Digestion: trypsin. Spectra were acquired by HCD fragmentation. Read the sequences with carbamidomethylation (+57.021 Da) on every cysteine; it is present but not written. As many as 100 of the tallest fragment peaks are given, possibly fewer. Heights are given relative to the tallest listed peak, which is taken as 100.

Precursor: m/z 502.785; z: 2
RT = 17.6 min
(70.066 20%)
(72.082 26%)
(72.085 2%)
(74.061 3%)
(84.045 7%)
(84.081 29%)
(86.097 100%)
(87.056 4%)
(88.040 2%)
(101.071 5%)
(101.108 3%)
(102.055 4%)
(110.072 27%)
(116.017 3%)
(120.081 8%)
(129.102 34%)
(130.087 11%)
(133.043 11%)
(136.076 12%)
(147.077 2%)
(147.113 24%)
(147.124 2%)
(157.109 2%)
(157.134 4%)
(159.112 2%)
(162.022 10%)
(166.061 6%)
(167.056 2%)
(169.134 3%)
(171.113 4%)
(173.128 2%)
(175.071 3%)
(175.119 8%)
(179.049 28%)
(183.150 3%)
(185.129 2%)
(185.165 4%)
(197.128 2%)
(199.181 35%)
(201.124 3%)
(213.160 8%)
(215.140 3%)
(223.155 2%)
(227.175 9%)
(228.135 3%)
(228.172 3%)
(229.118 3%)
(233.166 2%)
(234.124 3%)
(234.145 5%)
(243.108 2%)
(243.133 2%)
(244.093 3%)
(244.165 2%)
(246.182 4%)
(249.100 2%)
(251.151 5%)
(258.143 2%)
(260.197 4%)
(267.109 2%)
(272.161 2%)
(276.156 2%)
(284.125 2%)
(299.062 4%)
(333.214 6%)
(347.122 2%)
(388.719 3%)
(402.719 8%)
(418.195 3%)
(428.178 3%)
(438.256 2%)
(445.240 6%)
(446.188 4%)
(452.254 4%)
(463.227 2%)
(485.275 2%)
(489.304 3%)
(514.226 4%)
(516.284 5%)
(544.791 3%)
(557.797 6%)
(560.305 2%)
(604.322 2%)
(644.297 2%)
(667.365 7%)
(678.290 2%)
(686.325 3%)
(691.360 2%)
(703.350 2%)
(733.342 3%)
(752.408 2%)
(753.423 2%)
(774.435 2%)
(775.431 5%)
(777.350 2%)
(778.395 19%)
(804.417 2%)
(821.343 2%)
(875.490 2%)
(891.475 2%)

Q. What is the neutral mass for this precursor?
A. 1003.555 Da, found by subtracting 1.00728 from the m/z and multiplying the difference by 2.

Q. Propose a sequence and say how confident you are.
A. IISSDGVVSK
Estimated probability: 99%

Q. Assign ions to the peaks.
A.
  72.082 Imm-V
  84.081 Imm-K-NH3
  86.097 Imm-L/I
  88.040 Imm-D
  101.108 Imm-K
  129.102 y1-H2O
  130.087 y1-NH3
  147.113 y1
  199.181 a2
  227.175 b2
  234.145 y2
  333.214 y3
  347.122 int SSDG
  489.304 y5
  691.360 y7
  778.395 y8
  891.475 y9

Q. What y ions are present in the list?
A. y1, y2, y3, y5, y7, y8 and y9.